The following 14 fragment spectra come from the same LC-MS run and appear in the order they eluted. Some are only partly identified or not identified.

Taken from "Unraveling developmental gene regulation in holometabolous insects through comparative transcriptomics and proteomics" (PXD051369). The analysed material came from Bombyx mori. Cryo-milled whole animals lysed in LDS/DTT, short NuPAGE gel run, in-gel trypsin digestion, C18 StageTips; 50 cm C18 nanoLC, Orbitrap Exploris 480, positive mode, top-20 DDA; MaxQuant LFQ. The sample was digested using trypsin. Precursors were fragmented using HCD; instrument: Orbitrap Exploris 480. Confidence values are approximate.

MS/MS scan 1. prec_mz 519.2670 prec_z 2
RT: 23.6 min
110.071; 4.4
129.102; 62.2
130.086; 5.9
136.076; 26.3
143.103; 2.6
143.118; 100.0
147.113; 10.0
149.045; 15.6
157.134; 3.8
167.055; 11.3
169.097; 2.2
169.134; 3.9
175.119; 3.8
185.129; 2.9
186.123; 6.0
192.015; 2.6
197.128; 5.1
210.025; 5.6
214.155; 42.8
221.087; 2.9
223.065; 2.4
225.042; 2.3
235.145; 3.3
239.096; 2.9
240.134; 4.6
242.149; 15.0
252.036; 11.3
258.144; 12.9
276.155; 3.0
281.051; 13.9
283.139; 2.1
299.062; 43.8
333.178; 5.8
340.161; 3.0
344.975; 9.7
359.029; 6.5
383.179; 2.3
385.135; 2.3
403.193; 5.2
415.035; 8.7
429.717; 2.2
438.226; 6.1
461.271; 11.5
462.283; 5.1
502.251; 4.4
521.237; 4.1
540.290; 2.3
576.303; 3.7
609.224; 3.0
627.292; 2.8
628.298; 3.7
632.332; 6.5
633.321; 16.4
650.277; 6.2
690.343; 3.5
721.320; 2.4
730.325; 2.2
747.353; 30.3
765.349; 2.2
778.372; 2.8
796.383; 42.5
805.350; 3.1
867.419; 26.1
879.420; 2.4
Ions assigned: none made
Sequence: not identified

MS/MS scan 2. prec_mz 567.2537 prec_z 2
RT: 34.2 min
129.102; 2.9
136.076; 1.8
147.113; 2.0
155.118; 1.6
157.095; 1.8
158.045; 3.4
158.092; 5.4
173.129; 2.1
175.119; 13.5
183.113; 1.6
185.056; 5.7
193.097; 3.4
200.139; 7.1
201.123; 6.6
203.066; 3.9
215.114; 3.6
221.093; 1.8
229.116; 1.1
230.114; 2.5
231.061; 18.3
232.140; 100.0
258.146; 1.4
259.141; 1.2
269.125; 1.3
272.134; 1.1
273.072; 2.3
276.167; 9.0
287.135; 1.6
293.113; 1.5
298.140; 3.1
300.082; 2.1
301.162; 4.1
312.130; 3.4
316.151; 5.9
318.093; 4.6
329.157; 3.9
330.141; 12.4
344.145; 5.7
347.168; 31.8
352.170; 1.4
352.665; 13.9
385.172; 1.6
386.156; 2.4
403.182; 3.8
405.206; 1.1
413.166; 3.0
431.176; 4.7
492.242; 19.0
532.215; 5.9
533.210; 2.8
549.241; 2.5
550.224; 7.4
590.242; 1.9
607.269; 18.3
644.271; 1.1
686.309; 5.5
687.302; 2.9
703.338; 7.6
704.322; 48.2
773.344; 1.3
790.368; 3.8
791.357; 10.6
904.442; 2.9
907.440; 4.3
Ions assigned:
y1-NH3+ 158.092
y1+ 175.119
a2+ 203.066
b2+ 231.061
y2-NH3+ 259.141
y2+ 276.167
a3+ 316.151
b3+ 344.145
y6++ 352.170
a4+ 403.182
y3+ 405.206
b4-H2O+ 413.166
b4+ 431.176
y4+ 492.242
y6-NH3+ 686.309
y6+ 703.338
y7-NH3+ 773.344
y7+ 790.368
Sequence: N(+0.98)DLSPNSETR
Est. probability: 0.50
Also possible: NDLSPN(+0.98)SETR 0.40
The peaks do not settle the modification site.

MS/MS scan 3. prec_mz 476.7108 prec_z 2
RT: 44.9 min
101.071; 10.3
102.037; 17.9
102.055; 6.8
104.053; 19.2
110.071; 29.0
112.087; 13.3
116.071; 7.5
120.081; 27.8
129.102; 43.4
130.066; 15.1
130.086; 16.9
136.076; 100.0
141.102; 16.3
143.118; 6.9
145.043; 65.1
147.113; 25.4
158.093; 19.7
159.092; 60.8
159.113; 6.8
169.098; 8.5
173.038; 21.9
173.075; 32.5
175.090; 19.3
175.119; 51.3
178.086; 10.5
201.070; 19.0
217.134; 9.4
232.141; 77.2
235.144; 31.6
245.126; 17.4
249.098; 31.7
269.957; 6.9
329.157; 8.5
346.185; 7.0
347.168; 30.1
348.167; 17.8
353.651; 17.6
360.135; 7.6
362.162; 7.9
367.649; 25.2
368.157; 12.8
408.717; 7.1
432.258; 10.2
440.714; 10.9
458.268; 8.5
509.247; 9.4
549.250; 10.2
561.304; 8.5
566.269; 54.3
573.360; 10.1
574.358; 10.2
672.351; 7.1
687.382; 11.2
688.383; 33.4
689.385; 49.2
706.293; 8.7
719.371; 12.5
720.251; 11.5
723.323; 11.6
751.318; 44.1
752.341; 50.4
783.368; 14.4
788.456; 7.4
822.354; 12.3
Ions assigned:
Imm-M 104.053
Imm-R-NH3 112.087
Imm-Y 136.076
y1-NH3+ 158.093
Imm-W 159.092
a2+ 173.075
y1+ 175.119
b2+ 201.070
y2+ 232.141
y3-NH3+ 329.157
y3+ 346.185
y4+ 509.247
y5+ 566.269
y6+ 752.341
Sequence: MS(-18.01)WGYNGR
Est. probability: 0.85
Also possible: other 0.15
Mods: dehydration on S2 | Elemental formula: C42H57N13O11S | Explained intensity: 38% | Backbone bonds with an ion: 6 of 7 | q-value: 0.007 | Protein match: Low molecular mass 30 kDa lipoprotein 19G1 (C7A8A3) | Organism: Bombyx mori

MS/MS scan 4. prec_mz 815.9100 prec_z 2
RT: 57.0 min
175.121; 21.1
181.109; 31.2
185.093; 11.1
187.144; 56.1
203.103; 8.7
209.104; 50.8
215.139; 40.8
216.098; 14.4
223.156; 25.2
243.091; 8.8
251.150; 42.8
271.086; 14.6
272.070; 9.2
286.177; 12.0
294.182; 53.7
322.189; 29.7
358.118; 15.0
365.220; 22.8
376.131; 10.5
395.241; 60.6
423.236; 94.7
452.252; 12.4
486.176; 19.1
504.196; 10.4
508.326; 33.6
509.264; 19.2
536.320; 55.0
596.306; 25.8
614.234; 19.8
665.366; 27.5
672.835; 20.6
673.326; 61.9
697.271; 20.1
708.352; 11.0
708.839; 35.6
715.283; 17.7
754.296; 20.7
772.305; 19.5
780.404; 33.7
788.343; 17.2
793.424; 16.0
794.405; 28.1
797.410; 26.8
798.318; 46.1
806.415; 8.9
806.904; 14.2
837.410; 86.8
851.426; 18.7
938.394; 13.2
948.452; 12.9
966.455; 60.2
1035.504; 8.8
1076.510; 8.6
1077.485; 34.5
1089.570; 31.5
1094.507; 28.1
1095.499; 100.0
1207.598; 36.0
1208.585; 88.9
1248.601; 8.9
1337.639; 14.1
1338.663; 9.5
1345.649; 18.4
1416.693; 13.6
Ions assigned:
internal AH-CO 181.109
internal PS 185.093
a2+ 187.144
internal AH 209.104
b2+ 215.139
internal GSA 216.098
internal HL-CO 223.156
internal HL 251.150
b3+ 286.177
y2+ 294.182
internal LAH 322.189
y3+ 365.220
a4+ 395.241
b4+ 423.236
y4+ 452.252
a5+ 508.326
b5+ 536.320
y6+ 596.306
b6+ 665.366
y13++ 673.326
y14++ 708.839
b7+ 794.405
p-H2O++ 806.904
y9+ 837.410
b8+ 851.426
y10-H2O+ 948.452
y10+ 966.455
b10+ 1035.504
y11-H2O+ 1077.485
y11+ 1095.499
y12+ 1208.585
b13-H2O+ 1248.601
b14+ 1337.639
y13+ 1345.649
y14+ 1416.693
Sequence: TLAHLQ(+0.98)EGPSSGSAFK
Est. probability: 0.99
Also possible: none found
Mods: deamidation on Q6 | Elemental formula: C71H111N19O25 | Explained intensity: 71% | Backbone bonds with an ion: 11 of 15 | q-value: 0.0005

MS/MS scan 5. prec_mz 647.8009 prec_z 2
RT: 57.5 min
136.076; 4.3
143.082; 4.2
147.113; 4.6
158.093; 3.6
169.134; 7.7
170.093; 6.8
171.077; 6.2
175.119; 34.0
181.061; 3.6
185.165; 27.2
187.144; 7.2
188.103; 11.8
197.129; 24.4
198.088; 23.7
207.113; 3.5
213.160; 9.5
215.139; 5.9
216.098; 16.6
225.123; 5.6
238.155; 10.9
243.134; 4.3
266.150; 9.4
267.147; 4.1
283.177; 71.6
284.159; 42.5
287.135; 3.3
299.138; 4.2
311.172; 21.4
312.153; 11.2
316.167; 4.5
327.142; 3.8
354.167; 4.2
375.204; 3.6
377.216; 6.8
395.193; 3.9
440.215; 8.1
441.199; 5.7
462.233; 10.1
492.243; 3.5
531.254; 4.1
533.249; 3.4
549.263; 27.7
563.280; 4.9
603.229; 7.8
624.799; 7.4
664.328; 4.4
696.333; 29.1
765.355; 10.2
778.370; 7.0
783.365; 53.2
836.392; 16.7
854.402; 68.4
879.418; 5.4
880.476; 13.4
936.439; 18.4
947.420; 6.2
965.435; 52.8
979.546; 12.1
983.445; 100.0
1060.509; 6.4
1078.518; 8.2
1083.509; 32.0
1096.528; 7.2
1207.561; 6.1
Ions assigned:
y1-NH3+ 158.093
a2+ 171.077
y1+ 175.119
b2-H2O+ 181.061
internal TI-CO 187.144
internal TI-H2O 197.129
internal TI 215.139
internal IE-H2O 225.123
internal IE 243.134
a3+ 284.159
y2-NH3+ 287.135
b3+ 312.153
y3+ 375.204
b4+ 441.199
y4+ 462.233
y5-H2O+ 531.254
y5+ 549.263
y6+ 696.333
y7-H2O+ 765.355
y7+ 783.365
y8-H2O+ 836.392
y8+ 854.402
y9-H2O+ 965.435
y9+ 983.445
y10-H2O+ 1078.518
y10+ 1096.528
Sequence: N(-17.03)TIEASFSSAER
Est. probability: 0.70
Also possible: other 0.30

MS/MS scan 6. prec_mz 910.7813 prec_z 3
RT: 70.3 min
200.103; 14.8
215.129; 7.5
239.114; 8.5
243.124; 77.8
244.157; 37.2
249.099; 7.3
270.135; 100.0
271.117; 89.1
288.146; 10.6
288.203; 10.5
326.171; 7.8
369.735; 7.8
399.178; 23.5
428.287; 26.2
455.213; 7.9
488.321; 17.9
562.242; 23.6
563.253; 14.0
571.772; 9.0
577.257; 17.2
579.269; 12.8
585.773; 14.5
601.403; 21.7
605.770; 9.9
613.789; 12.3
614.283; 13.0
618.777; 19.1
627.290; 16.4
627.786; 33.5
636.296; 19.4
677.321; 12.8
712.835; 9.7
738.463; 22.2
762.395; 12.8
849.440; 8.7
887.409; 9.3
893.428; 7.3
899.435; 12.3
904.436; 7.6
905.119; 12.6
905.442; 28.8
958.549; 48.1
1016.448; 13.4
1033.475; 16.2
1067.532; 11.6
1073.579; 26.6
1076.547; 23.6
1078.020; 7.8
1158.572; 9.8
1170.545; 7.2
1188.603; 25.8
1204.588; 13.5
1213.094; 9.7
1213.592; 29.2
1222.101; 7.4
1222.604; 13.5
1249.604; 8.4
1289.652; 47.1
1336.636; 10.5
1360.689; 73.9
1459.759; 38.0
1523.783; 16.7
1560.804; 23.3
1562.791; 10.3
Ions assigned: none made
Sequence: no confident match

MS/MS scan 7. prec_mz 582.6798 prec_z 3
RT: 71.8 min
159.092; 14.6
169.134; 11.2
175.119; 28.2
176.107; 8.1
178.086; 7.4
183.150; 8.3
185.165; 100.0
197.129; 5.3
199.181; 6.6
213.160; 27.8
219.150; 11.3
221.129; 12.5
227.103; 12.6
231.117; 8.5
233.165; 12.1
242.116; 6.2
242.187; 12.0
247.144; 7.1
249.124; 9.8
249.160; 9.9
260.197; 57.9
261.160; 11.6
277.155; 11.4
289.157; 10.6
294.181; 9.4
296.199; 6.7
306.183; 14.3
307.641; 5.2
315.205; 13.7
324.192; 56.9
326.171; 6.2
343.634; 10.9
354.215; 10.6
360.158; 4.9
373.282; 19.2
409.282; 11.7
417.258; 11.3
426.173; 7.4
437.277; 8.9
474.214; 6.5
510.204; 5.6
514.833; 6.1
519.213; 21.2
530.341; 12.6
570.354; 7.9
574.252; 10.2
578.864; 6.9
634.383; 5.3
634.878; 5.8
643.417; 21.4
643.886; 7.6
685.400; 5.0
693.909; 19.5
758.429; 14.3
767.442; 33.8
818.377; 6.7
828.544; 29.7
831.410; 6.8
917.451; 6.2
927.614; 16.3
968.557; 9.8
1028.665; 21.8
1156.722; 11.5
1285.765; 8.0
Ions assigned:
y1+ 175.119
a2+ 185.165
b2+ 213.160
internal FT-CO 221.129
internal IF-CO 233.165
internal FT 249.124
internal IF 261.160
y3+ 417.258
y8++ 514.833
y4+ 530.341
y9-NH3++ 570.354
y9++ 578.864
y10-H2O++ 634.383
y10-NH3++ 634.878
y11-NH3++ 685.400
y11++ 693.909
y12++ 767.442
y6+ 828.544
y7+ 927.614
y8+ 1028.665
y9+ 1156.722
y10+ 1285.765
Sequence: VIFTEQTVK(+57.02)LINKR
Est. probability: 0.75
Also possible: other 0.25

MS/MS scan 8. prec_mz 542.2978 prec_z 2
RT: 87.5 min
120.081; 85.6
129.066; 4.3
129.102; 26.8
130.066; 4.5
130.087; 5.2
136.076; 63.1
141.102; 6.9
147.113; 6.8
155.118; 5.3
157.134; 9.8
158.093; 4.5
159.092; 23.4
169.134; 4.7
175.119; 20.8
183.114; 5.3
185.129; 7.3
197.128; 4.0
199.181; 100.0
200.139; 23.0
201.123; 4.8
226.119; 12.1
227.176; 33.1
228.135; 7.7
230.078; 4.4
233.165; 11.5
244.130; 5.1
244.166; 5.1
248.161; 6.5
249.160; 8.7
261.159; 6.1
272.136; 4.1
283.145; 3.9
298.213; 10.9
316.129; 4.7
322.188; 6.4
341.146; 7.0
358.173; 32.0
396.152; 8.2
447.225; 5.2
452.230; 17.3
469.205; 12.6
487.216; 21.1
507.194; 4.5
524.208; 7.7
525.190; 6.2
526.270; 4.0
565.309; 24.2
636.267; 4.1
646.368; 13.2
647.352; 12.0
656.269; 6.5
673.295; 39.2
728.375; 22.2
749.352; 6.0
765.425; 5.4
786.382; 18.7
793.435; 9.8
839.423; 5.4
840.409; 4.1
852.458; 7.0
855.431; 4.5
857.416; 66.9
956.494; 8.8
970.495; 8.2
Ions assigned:
y1-H2O+ 129.102
y1-NH3+ 130.087
y1+ 147.113
internal IA-CO 157.134
Imm-W 159.092
internal IA 185.129
a2+ 199.181
b2+ 227.176
y2-NH3+ 244.130
y2+ 261.159
b3+ 298.213
internal WE 316.129
y3-NH3+ 341.146
y3+ 358.173
y4-H2O+ 469.205
y4+ 487.216
y5-NH3+ 656.269
y5+ 673.295
y6+ 786.382
y7+ 857.416
y8+ 970.495
Sequence: LIALWEN(-17.03)NK
Est. probability: 0.40
Also possible: LIALWENN(-17.03)K 0.35; other 0.25
The peaks do not settle the modification site.

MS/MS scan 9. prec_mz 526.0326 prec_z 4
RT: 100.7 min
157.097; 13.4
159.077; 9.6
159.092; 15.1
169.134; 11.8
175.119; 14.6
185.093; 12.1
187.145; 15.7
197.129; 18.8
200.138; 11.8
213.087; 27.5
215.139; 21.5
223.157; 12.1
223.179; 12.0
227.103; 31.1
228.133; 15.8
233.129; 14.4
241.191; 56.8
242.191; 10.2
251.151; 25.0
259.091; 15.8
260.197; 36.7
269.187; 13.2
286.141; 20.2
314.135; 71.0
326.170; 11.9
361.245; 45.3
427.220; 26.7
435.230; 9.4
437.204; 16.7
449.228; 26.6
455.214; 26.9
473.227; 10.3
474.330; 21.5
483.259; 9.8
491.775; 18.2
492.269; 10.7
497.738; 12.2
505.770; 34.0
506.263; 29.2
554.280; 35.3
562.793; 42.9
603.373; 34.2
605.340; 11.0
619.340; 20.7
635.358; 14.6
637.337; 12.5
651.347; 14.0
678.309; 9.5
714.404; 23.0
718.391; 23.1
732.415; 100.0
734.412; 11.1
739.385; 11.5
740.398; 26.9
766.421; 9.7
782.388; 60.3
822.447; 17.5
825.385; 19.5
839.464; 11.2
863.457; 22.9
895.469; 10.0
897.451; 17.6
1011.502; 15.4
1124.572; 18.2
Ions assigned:
a2+ 223.157
b2+ 251.151
y2+ 260.197
y3+ 361.245
b7++ 449.228
internal EELT 473.227
y4+ 474.330
b8++ 505.770
b9-NH3++ 554.280
b9++ 562.793
y5+ 603.373
b5+ 605.340
b10++ 619.340
y6-H2O+ 714.404
y6+ 732.415
y12-H2O++ 739.385
y7+ 863.457
b7+ 897.451
b9+ 1124.572
Sequence: HLKEPYEINLMEELTLK at M+1
Est. probability: 0.99
Also possible: none found
Mods: none | Elemental formula: C95H154N22O29S | Explained intensity: 39% | Backbone bonds with an ion: 11 of 16 | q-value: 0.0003 | Protein match: RNA helicase (A0A8R2LZM7) | Organism: Bombyx mori

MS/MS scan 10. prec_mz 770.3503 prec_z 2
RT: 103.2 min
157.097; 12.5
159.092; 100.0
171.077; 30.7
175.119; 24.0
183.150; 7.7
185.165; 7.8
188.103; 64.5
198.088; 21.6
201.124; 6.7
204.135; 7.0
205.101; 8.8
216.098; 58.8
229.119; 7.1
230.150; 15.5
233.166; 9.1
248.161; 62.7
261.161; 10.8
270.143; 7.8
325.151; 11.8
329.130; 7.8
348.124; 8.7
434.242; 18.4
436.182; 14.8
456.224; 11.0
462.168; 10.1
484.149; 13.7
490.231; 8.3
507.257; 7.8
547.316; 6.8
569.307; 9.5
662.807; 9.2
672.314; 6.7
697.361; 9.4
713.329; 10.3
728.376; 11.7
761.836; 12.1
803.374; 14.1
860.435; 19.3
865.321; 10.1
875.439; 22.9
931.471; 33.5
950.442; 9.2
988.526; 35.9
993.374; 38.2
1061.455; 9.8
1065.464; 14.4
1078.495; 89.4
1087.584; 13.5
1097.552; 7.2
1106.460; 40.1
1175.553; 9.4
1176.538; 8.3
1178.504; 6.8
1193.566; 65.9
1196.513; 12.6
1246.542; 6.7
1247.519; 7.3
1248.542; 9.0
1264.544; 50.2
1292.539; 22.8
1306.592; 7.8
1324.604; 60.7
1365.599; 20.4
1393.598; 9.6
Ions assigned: none made
Sequence: unidentified

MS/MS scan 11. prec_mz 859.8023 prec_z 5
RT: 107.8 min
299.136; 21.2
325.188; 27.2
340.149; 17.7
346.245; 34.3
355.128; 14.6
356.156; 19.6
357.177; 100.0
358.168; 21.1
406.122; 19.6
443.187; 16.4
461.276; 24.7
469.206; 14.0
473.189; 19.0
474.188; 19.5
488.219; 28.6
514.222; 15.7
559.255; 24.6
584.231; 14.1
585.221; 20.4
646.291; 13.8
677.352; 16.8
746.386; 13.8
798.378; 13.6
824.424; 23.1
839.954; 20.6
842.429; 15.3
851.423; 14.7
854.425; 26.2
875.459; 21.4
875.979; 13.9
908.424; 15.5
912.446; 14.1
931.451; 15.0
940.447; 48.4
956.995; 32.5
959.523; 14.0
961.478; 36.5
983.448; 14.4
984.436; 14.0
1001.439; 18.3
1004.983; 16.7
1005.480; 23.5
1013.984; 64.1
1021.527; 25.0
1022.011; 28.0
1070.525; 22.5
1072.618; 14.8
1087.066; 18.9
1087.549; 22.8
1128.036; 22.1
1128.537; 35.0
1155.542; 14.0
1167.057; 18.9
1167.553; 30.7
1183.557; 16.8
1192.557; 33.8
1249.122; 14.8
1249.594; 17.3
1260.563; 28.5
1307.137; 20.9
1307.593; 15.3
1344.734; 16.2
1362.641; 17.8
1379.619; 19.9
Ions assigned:
internal PNS 299.136
internal PVQ 325.188
b3-NH3+ 340.149
y3+ 346.245
internal SGPN 356.156
b3+ 357.177
y4+ 461.276
internal DIED 473.189
internal TEQD 474.188
b4+ 488.219
b5+ 559.255
b6+ 646.291
y6+ 677.352
y7+ 824.424
y14++ 854.425
y16-H2O++ 931.451
y16++ 940.447
y8+ 961.478
b10+ 1001.439
y17-H2O++ 1004.983
y17-NH3++ 1005.480
y17++ 1013.984
y18++ 1070.525
y19++ 1128.036
y19++ isotope 1128.537
y20-H2O++ 1183.557
y20++ 1192.557
y10-H2O+ 1260.563
y11+ 1379.619
Sequence: NIEMASGPNSPVQTEQDIEDIFGDSLKTW(+15.99)DHFTDDAKK
Est. probability: 0.35
Also possible: other 0.65

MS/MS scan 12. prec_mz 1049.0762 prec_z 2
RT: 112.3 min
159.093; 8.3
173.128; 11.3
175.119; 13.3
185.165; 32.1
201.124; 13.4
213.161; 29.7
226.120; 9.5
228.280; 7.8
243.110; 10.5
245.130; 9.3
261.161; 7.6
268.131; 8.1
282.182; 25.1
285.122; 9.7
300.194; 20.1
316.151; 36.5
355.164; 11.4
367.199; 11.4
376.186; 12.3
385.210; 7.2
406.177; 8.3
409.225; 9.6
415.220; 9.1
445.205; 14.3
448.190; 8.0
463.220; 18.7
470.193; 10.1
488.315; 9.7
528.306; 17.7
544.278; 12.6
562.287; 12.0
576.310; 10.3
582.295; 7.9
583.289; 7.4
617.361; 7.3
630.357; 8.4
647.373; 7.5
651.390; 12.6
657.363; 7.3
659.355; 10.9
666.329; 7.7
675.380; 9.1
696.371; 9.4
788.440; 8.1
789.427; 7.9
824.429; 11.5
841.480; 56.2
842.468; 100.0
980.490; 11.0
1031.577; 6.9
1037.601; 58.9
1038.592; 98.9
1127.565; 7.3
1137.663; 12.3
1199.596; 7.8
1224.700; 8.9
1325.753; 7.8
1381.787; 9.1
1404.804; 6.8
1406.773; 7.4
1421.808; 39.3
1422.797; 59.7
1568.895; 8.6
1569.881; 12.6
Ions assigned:
internal SL-CO 173.128
a2+ 185.165
internal SL 201.124
b2+ 213.161
internal PQ 226.120
internal FP 245.130
b3-H2O+ 282.182
b3+ 300.194
internal SLD 316.151
internal PQE 355.164
internal PTSV 385.210
internal VSLD 415.220
internal SLDF 463.220
internal PQEN(+0.98) 470.193
y4+ 488.315
b5+ 528.306
y5+ 617.361
b6-H2O+ 657.363
b6+ 675.380
y7+ 842.468
y9+ 1038.592
y10+ 1137.663
y11+ 1224.700
y12+ 1325.753
y13-H2O+ 1404.804
y13+ 1422.797
y14+ 1569.881
Sequence: IVSLDFPTSVPVPQEN(+0.98)LIK
Est. probability: 0.95
Also possible: none found
Mods: deamidation on N16 | Elemental formula: C97H157N21O30 | Explained intensity: 56% | Backbone bonds with an ion: 11 of 18 | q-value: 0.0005

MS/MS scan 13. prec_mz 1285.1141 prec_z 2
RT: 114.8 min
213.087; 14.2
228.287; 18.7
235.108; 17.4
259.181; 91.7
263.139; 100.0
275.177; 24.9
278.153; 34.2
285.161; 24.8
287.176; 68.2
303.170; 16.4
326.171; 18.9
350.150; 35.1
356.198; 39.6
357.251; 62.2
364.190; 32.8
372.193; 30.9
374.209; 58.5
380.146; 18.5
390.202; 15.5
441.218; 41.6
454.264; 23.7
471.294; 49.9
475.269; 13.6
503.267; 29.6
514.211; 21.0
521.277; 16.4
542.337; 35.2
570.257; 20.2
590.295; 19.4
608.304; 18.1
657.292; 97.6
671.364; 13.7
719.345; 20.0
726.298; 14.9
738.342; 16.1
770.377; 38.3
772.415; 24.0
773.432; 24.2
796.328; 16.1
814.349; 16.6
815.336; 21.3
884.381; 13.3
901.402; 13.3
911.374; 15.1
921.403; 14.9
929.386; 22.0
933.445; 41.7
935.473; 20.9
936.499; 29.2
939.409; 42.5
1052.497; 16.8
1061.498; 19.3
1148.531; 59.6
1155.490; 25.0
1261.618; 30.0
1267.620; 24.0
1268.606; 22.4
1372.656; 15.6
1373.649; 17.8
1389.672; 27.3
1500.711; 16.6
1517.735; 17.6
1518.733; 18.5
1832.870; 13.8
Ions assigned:
internal FS 235.108
a2+ 259.181
y2+ 278.153
b2+ 287.176
b3-H2O+ 356.198
internal YIS 364.190
b3+ 374.209
internal SEY 380.146
y3+ 441.218
b4-H2O+ 503.267
b4+ 521.277
y4+ 570.257
b5-H2O+ 590.295
b5+ 608.304
y5+ 657.292
b6-H2O+ 719.345
y6+ 770.377
b8-H2O+ 921.403
y7+ 933.445
b8+ 939.409
b9+ 1052.497
y8+ 1061.498
y9+ 1148.531
y10+ 1261.618
y11-NH3+ 1372.656
y11-NH3+ isotope 1373.649
y11+ 1389.672
y12-NH3+ 1500.711
y12+ 1517.735
y12+ isotope 1518.733
y15+ 1832.870
Sequence: (+26.02)-LFSFSESDLQQLSQYISEYMK
Est. probability: 0.90
Also possible: none found
Mods: an acetaldehyde adduct on the N-terminus | Explained intensity: 55% | Backbone bonds with an ion: 17 of 20 | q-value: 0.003

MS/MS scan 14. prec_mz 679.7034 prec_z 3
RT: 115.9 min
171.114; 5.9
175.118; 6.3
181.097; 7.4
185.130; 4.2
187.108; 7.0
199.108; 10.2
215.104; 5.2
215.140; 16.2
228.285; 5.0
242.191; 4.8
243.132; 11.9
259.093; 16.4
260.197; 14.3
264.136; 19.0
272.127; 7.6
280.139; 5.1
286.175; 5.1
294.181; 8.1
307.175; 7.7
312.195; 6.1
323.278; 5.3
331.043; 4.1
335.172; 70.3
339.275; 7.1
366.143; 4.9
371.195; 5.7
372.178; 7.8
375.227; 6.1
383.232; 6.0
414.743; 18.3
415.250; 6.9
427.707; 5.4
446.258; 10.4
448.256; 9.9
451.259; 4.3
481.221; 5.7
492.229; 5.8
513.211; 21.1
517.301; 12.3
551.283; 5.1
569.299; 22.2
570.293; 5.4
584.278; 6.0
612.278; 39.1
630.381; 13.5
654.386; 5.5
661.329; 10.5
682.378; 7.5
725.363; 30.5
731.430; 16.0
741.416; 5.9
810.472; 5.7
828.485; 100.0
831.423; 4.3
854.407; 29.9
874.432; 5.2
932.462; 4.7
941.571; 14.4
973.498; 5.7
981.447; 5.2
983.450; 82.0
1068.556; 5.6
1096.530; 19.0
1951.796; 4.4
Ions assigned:
internal PT-CO 171.114
internal PT-H2O 181.097
internal LA 185.130
internal PT 199.108
internal TL 215.140
internal LE 243.132
internal EE 259.093
y2+ 260.197
internal TLA 286.175
internal LPT-H2O 294.181
internal LPT 312.195
b3+ 366.143
internal LAAD 371.195
internal LEE 372.178
y3+ 375.227
internal PTLA 383.232
y8++ 414.743
b7++ 427.707
y4+ 446.258
b8++ 492.229
b4+ 513.211
y5+ 517.301
internal PTLAAD 569.299
b5+ 612.278
y6+ 630.381
b6+ 725.363
y7+ 731.430
y8-H2O+ 810.472
y8+ 828.485
b7+ 854.407
y9+ 941.571
b8+ 983.450
b9+ 1096.530
Sequence: (+42.01)-HDAFVLEEILPTLAADLK
Est. probability: 0.80
Also possible: other 0.20